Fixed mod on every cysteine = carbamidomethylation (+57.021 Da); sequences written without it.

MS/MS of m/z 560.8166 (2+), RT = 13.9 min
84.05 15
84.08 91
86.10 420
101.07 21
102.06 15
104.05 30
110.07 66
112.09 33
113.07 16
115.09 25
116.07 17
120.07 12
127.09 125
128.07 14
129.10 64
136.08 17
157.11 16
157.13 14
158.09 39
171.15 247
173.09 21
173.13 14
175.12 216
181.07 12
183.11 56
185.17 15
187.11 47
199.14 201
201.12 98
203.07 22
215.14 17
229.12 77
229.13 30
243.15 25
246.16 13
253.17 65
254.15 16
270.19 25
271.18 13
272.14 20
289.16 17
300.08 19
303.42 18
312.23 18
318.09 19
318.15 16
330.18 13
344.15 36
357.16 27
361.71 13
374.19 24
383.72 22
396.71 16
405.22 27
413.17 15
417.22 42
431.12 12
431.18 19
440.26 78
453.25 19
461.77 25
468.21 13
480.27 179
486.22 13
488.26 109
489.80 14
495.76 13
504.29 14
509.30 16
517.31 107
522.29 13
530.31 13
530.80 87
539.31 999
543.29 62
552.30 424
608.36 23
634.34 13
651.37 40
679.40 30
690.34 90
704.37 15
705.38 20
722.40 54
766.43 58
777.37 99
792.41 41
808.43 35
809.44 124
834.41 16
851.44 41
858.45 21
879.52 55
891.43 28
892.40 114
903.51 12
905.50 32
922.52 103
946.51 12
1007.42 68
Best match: IREAFSK[Carbamyl]AR
Estimated probability: 75%
Other contenders: other (prob. 25%)
Measured neutral mass: 1119.619 Da
Interpreted peaks: [(552.30, "prec-NH3++"), (86.10, "Imm-L/I"), (175.12, "y1"), (253.17, "b2-NH3"), (722.40, "y6"), (417.22, "y7-H2O++"), (851.44, "y7"), (651.37, "y5"), (158.09, "y1-NH3"), (112.09, "Imm-R-NH3"), (229.13, "y2-NH3"), (270.19, "b2"), (858.45, "b7-NH3"), (705.38, "y6-NH3"), (453.25, "b4-NH3"), (157.11, "y1-H2O"), (834.41, "y7-NH3"), (84.05, "Imm-E-H2O"), (102.06, "Imm-E"), (704.37, "b6"), (504.29, "y4"), (246.16, "y2"), (634.34, "y5-NH3"), (330.18, "int(SK[Carbamyl]A)"), (361.71, "y6++"), (495.76, "y8-NH3++"), (946.51, "b8")]

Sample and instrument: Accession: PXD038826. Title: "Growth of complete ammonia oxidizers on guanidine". Species of origin: Candidatus Nitrospira inopinata. Cleavage enzyme: trypsin. Acquisition: HCD on Q Exactive HF.